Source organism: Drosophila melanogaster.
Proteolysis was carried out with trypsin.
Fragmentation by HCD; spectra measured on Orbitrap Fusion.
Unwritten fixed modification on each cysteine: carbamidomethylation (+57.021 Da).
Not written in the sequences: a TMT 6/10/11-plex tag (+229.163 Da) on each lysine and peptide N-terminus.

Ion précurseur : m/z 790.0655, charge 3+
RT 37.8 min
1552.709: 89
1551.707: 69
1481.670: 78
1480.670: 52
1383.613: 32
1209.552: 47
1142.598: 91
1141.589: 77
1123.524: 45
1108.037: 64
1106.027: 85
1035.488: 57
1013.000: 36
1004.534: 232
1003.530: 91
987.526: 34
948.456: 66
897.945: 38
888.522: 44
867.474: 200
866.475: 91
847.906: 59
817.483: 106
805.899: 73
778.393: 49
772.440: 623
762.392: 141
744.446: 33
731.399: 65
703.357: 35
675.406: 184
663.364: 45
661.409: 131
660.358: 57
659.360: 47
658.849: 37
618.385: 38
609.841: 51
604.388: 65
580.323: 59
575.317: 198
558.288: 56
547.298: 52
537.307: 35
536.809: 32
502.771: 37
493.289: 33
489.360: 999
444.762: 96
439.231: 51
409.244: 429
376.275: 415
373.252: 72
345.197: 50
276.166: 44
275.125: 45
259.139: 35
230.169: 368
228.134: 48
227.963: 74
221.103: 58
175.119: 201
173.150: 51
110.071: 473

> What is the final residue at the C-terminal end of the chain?
Residue: arginine (R).

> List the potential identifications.
DKDAPSSSSSGCGVPTTTR
Estimated confidence: very high

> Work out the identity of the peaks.
y1 = 175.119, y2 = 276.166, y5 = 575.317, y7 = 731.399, y9 = 948.456, y10 = 1035.488, y12 = 1209.552, y14 = 1383.613, y15 = 1480.670, y16 = 1551.707, b1 = 345.197, b3 = 817.483, b3^2 = 409.244, b4 = 888.522, b4^2 = 444.762, b5^2 = 493.289, b6^2 = 536.809, b7^2 = 580.323, b13^2 = 847.906, y2-NH3 = 259.139, y5-NH3 = 558.288, b7-NH3 = 1142.598, cleaved tag = 230.169, b6^2 13C = 537.307, y15 13C = 1481.670, y16 13C = 1552.709